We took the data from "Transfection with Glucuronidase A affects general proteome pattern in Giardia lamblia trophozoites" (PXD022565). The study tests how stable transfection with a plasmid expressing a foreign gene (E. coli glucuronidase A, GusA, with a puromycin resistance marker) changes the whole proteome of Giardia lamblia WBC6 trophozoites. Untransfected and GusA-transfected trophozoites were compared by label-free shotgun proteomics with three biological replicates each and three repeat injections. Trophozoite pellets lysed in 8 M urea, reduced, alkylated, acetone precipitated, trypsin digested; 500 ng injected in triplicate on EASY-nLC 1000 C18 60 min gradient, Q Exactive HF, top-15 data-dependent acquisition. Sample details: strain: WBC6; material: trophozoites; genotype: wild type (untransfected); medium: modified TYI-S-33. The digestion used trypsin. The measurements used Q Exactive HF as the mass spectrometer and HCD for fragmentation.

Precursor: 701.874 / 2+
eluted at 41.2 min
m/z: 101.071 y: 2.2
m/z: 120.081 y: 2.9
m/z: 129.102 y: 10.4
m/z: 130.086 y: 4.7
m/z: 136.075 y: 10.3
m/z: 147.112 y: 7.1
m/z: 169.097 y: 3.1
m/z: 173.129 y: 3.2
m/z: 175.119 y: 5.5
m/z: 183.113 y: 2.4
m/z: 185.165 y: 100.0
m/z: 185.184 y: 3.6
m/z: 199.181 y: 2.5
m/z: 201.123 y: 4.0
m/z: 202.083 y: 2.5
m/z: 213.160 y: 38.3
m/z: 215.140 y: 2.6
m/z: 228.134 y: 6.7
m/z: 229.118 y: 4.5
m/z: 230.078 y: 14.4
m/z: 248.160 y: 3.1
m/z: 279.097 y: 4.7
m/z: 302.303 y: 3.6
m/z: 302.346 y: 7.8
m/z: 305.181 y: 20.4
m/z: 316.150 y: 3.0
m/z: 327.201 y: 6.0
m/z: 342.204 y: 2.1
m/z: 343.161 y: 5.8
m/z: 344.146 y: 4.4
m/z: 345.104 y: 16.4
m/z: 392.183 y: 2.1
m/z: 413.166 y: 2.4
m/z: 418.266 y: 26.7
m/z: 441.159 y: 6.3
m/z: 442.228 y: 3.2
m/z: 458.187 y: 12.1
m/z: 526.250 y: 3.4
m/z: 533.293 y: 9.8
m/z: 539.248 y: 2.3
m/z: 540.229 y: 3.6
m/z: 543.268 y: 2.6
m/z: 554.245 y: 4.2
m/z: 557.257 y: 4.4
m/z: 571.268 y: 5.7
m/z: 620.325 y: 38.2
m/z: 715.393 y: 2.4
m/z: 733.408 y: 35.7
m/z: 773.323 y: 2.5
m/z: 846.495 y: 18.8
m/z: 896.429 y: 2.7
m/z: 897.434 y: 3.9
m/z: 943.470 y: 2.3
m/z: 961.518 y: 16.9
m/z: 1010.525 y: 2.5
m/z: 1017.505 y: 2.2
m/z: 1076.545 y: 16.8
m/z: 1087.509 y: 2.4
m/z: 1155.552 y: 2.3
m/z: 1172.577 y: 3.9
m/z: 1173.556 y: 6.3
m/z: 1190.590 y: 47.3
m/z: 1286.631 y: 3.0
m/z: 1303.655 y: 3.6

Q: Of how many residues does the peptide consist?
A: Length: 13 residues.

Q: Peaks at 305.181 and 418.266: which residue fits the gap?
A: Observed difference: 113.085. Matching residue: leucine or isoleucine (L/I). Residue mass: 113.084.

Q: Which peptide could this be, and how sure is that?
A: VLNDDLLSDIGTK
P(correct): 0.99
Other possibilities: none

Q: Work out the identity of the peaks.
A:
mz,ion
129.102,y1-H2O
130.086,y1-NH3
147.112,y1
173.129,LS-CO internal
183.113,LS-H2O internal
185.165,a2
201.123,LS internal
202.083,ND-CO internal
213.160,b2
228.134,LN internal
229.118,DL internal
230.078,ND internal
248.160,y2
305.181,y3
316.150,LSD internal
327.201,b3
342.204,DLL internal
343.161,LND internal
344.146,DDL internal
345.104,NDD internal
418.266,y4
442.228,b4
458.187,LNDD internal
533.293,y5
539.248,b5-H2O
540.229,b5-NH3
557.257,b5
620.325,y6
715.393,y7-H2O
733.408,y7
846.495,y8
961.518,y9
1076.545,y10
1172.577,y11-H2O
1173.556,y11-NH3
1190.590,y11